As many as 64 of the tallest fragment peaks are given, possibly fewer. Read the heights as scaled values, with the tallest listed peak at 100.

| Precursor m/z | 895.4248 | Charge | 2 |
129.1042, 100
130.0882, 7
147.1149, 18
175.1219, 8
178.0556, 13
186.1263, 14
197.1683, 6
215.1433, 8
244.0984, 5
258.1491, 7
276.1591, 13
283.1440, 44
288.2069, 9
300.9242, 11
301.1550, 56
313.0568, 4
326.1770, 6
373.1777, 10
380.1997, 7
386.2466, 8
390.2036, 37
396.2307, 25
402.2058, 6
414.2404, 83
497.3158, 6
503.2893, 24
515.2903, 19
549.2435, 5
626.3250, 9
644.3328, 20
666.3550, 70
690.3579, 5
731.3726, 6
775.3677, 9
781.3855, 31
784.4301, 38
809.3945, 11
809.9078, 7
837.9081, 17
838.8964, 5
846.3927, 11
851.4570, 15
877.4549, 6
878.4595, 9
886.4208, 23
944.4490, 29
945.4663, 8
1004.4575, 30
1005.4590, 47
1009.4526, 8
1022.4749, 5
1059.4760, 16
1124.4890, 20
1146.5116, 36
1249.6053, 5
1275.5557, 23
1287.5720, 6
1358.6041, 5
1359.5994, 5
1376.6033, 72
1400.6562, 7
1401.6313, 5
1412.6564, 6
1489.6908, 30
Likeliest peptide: DGKITESDYN[Deamidated]YINEK
Reliability: 0.99
Mods: deamidation on N10 | Chemical formula: C77H116N18O31 | Theoretical neutral mass: 1788.8054 Da | Mass error: +16.6 ppm | Share of listed intensity explained: 76% | Bonds covered: 14 of 14 | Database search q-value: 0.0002 | Protein match: Extracellular electron transfer flavoprotein PplA (pplA, A0AAW9K6Z1) | Position in protein: 91-105 | Protein's organism: Carnobacterium maltaromaticum | Order taken from the database: none
Explained peaks:
ion	m/z
y1-H2O	129.1042
b4	414.2404
y11	1376.6033
y5	666.3550
b3	301.1550
b3-H2O	283.1440
y3	390.2036
y9	1146.5116
y6	781.3855
y12	1489.6908
y7	944.4490
b4-H2O	396.2307
y4	503.2893
precursor-H2O 2+	886.4208
y10	1275.5557
b10	1124.4890
b6	644.3328
b5	515.2903
y1	147.1149
y14 2+	837.9081
y8	1059.4760
internal GK	186.1263
y2	276.1591
b8	846.3927
y13 2+	809.3945
y3-NH3	373.1777
b6-H2O	626.3250
b9	1009.4526
a4	386.2466
internal IT	215.1433
y2-H2O	258.1491
y1-NH3	130.0882
b7	731.3726
y11-H2O iso1	1359.5994
internal NE	244.0984
y11-H2O	1358.6041

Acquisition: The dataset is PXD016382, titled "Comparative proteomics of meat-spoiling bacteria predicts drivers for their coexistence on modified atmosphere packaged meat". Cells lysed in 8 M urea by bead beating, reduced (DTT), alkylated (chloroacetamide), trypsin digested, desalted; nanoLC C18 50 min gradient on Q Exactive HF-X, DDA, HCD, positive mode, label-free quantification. Conditions of this sample: material: bacterial cells; medium: meat simulation medium; time: exponential growth phase. Enzymatic digestion was performed using trypsin. Peptides were fragmented with HCD and the spectra were recorded on Q Exactive HF-X.